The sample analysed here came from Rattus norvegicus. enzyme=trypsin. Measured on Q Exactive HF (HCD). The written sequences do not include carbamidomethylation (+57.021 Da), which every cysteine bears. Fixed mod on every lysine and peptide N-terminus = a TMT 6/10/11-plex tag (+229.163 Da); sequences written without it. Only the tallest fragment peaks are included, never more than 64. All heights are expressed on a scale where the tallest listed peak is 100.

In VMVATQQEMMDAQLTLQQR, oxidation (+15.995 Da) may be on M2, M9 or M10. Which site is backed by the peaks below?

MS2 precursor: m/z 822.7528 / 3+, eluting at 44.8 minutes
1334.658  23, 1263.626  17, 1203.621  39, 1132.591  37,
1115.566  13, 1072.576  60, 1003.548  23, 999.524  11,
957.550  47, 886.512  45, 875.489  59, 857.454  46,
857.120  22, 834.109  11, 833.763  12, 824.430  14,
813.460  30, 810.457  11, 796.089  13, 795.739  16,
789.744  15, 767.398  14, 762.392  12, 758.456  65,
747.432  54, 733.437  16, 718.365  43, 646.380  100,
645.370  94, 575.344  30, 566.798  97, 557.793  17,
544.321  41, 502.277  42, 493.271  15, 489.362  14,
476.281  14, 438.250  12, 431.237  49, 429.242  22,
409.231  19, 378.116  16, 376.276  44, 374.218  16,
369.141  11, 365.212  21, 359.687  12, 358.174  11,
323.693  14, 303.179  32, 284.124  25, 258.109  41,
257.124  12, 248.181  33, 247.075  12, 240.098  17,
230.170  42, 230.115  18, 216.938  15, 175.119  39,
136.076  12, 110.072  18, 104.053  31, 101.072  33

On the basis of b4 at 646.380, b5 at 747.432 and b6 at 875.489, the site that fits is M2, not M9. For b4 at 646.380, b5 at 747.432 and b6 at 875.489, M2 gives a match and placement on M10 gives none. The residue carrying it is M2: VM(+15.99)VATQQEMMDAQLTLQQR.

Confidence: 99%
Annotation: 101.072 Q immonium, 104.053 M immonium, 175.119 y1, 230.115 internal-TQ, 230.170 intact tag, 240.098 internal-QE-H2O, 247.075 internal-MD, 257.124 internal-QQ, 258.109 internal-QE, 303.179 y2, 358.174 internal-TQQ, 378.116 internal-MMD, 431.237 y3, 544.321 y4, 575.344 b3, 645.370 y5, 646.380 b4, 747.432 b5, 758.456 y6, 875.489 b6, 886.512 y7, 957.550 y8, 1003.548 b7, 1072.576 y9, 1115.566 b8-NH3, 1132.591 b8, 1203.621 y10, 1263.626 b9, 1334.658 y11